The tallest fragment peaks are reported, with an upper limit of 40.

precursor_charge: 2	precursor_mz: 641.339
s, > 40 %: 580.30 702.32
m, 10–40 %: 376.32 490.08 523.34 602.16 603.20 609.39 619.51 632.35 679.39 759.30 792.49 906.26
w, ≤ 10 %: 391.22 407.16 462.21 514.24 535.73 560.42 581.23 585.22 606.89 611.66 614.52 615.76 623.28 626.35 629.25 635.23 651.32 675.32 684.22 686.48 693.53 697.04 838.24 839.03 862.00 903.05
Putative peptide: DC[Carbamidomethyl]DVLVGFK[TMT6plex]
Confidence in the match: high, 99%
Runners-up: none
Formula: C54[13C]4H93N12[15N]O17S | Calculated mass: 1280.6638 Da | Explained intensity: 70% | Cleavages seen: 6 of 8 | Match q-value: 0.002 | Source protein: Serine incorporator 3 (Serinc3, Q9QZI9)
Peak identities:
* 376.32 = y1
* 523.34 = y2
* 580.30 = y3
* 679.39 = y4
* 792.49 = y5
* 391.22 = b3
* 490.08 = b4
* 603.20 = b5
* 702.32 = b6
* 759.30 = b7
* 906.26 = b8
* 585.22 = b5-H2O
* 684.22 = b6-H2O
* 632.35 = precursor-H2O(2+)
* 581.23 = y3 13C

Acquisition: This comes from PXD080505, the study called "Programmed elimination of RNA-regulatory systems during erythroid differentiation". The study's record names Homo sapiens and Mus musculus. Sorted reticulocytes lysed in urea, reduced/alkylated, chloroform-methanol precipitated, Trypsin/LysC digested, TMT labeled, pooled, basic pH reversed-phase fractionated (12 fractions), nanoLC on Accucore C18, Orbitrap Lumos/Ascend with FAIMS in SPS-MS3 mode. Experimental condition: material: sorted blood reticulocytes; method: TMT multiplexed, SPS-MS3 with FAIMS; fraction: BPRP fraction 12. Peptides were generated by digestion with trypsin. Ions fragmented via CID. Fragment tolerance: 0.5 m/z.